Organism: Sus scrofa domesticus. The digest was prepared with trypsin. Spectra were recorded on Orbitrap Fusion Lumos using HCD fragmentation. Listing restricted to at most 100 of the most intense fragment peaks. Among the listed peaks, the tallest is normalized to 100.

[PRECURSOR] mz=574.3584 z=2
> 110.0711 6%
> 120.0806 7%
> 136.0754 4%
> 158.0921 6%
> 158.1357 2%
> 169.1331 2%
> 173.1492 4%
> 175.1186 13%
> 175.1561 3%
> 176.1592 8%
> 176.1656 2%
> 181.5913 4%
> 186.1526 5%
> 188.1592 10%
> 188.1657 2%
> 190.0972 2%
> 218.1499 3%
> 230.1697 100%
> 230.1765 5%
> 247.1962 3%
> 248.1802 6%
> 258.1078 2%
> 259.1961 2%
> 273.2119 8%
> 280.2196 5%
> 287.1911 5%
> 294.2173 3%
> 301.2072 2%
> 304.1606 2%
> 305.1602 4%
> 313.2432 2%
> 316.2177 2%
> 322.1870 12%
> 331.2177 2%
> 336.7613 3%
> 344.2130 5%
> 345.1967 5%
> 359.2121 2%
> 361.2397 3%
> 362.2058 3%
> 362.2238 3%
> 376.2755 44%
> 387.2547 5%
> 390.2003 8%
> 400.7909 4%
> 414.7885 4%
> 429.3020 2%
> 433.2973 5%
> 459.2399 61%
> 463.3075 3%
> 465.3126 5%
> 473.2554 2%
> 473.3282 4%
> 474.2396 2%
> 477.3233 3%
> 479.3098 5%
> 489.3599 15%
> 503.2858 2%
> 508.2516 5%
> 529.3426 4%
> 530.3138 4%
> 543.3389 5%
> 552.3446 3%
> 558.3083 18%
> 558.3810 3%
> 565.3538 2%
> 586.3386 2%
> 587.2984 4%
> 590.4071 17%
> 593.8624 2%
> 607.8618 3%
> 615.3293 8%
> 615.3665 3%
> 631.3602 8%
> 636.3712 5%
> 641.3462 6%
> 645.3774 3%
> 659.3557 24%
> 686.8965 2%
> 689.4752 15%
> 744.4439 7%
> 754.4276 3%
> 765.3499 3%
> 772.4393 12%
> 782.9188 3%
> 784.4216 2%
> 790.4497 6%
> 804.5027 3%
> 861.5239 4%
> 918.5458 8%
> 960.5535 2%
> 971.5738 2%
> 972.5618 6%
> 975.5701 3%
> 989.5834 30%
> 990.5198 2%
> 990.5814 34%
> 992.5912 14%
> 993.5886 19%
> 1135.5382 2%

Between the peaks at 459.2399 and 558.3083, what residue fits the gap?
The difference is 99.0684, which corresponds to valine (V), residue mass 99.0684.

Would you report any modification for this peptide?
Yes. What should be reported: a TMT 6/10/11-plex tag on the N-terminus and a TMT 6/10/11-plex tag on K7.

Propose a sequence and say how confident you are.
(+229.16)-GGDVTLK(+229.16)
Chance of being right: 0.99

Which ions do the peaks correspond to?
230.1697 tag ion | 259.1961 a1 | 287.1911 b1 | 316.2177 a2 | 344.2130 b2 | 376.2755 y1 | 459.2399 b3 | 489.3599 y2 | 530.3138 a4 | 558.3083 b4 | 565.3538 parent-H2O++ | 590.4071 y3 | 631.3602 a5 | 641.3462 b5-H2O | 659.3557 b5 | 689.4752 y4 | 744.4439 a6 | 754.4276 b6-H2O | 772.4393 b6 | 804.5027 y5 | 861.5239 y6

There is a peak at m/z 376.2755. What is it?
The peak at m/z 376.2755 is assigned to y1, which represents the last residue (K), charge 1+.

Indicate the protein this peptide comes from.
Protein NDRG2 (NDRG2, A0A4X1UXH8), residues 248 to 254 (not unique: other genes encoding it, 1).